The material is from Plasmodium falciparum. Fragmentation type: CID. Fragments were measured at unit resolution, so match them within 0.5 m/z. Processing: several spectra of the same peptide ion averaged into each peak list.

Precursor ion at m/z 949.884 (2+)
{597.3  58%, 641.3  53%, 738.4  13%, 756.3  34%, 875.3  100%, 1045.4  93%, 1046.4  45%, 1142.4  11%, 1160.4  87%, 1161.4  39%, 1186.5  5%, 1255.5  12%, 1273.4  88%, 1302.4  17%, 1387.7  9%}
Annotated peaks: 597.3 y5 | 641.3 b6-H3PO4 | 756.3 b7-H3PO4 | 875.3 y7 | 1045.4 y9 | 1046.4 y9 iso1 | 1142.4 y10-H2O | 1160.4 y10 | 1161.4 y10 iso1 | 1255.5 y11-H2O | 1273.4 y11 | 1302.4 b11
Hits:
* TDS[+79.9663]EILDGLDYSEM[+15.9949]SK 55%
* T[+79.9663]DSEILDGLDYSEM[+15.9949]SK 35%
Localization is not certain.